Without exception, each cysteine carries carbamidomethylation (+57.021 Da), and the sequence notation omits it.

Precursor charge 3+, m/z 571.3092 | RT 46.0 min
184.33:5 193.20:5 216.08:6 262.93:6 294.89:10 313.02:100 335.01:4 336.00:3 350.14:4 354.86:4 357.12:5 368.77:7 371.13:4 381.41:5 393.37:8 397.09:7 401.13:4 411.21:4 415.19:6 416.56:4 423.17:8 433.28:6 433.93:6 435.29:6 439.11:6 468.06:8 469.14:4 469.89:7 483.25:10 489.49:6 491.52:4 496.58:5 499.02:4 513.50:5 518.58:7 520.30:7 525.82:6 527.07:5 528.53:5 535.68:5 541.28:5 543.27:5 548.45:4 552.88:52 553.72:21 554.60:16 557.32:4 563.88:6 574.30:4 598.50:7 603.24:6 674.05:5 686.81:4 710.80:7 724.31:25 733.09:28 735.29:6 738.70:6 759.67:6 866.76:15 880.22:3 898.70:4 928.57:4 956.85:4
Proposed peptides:
* VFIFPEIQSGNIGYK | very likely
Modified residues: none; Theoretical neutral mass: 1710.8981 Da; Protein: Phosphate acetyltransferase (C8U37_12332, A0A2T5IBR3); Position in protein: 299-313; Organism: Trichococcus patagoniensis; Observed mass: 1710.906 Da; Order not shown by the fragments: V1-K15
Fragment ions: 724.31: y13-H2O^2; 733.09: y13^2 or b6

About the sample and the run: Organism(s): Trichococcus patagoniensis. The sample: strain: DSM 18806T; material: cells; treatment: growth at 30 °C; extract: French press lysate, in-gel tryptic digest; fraction: gel slice d. Digestion enzyme: trypsin. Measured on LTQ Orbitrap (CID). Expect fragment mass errors of up to 0.5 m/z.